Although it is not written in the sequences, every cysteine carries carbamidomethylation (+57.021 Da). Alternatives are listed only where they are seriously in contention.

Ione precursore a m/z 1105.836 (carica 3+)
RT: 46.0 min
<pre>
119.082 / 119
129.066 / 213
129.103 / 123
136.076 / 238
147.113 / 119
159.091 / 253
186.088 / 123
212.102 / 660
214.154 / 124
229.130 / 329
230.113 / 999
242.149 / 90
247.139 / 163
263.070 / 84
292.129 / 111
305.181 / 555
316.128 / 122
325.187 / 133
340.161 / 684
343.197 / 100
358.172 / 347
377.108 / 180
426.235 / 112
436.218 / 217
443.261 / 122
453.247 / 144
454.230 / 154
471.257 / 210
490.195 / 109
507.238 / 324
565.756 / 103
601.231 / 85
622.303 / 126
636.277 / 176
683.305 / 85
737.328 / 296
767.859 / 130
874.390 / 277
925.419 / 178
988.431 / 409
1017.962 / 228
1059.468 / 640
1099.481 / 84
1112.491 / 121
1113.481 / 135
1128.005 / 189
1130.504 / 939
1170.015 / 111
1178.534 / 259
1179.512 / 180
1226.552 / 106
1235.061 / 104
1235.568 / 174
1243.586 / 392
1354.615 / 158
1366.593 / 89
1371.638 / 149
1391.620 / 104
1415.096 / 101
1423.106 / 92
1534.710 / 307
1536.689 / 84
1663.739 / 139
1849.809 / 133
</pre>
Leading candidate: GATQINDM(ox)LTGYGQWEYQIAANHTESDGTK, very high
Molecular formula: C141H211N39O52S
Bonds covered: 23 of 29
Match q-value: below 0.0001
Precursor neutral mass: 3314.486 Da
Residues whose order the peaks leave open: G1-A2, N6-M8, G13-Q14, S26-D27, G28-T29
Fragment annotation:
<pre>
119.082 / 119 <n/a>
129.066 / 213 <b2>
129.103 / 123 <y1-H2O>
136.076 / 238 <imm Y>
147.113 / 119 <y1>
159.091 / 253 <imm W>
186.088 / 123 <GQ internal>
212.102 / 660 <b3-H2O>
214.154 / 124 <QI-CO internal>
229.130 / 329 <n/a>
230.113 / 999 <b3>
242.149 / 90 <QI internal>
247.139 / 163 <n/a>
263.070 / 84 <DM(ox) internal>
292.129 / 111 <YQ internal>
305.181 / 555 <y3>
316.128 / 122 <WE internal>
325.187 / 133 <TQI-H2O internal>
340.161 / 684 <b4-H2O>
343.197 / 100 <TQI internal>
358.172 / 347 <b4>
377.108 / 180 <n/a>
426.235 / 112 <n/a>
436.218 / 217 <n/a>
443.261 / 122 <a5>
453.247 / 144 <b5-H2O>
454.230 / 154 <b5-NH3>
471.257 / 210 <b5>
490.195 / 109 <INDM(ox) internal>
507.238 / 324 <y5>
565.756 / 103 <y11++>
601.231 / 85 <n/a>
622.303 / 126 <y12++>
636.277 / 176 <y6>
683.305 / 85 <b7-NH3>
737.328 / 296 <y7>
767.859 / 130 <y14++>
874.390 / 277 <y8>
925.419 / 178 <y16++>
988.431 / 409 <y9>
1017.962 / 228 <y18++>
1059.468 / 640 <y10>
1099.481 / 84 <y19++>
1112.491 / 121 <y11-H2O>
1113.481 / 135 <y11-NH3>
1128.005 / 189 <y20++>
1130.504 / 939 <y11>
1170.015 / 111 <y21-NH3++>
1178.534 / 259 <y21++>
1179.512 / 180 <n/a>
1226.552 / 106 <y12-NH3>
1235.061 / 104 <y22++>
1235.568 / 174 <y22++ isotope>
1243.586 / 392 <y12>
1354.615 / 158 <y13-NH3>
1366.593 / 89 <n/a>
1371.638 / 149 <y13>
1391.620 / 104 <n/a>
1415.096 / 101 <n/a>
1423.106 / 92 <y25++>
1534.710 / 307 <y14>
1536.689 / 84 <n/a>
1663.739 / 139 <y15>
1849.809 / 133 <y16>
</pre>

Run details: The proteins had been digested by trypsin. Instrument = Q Exactive; fragmentation = HCD.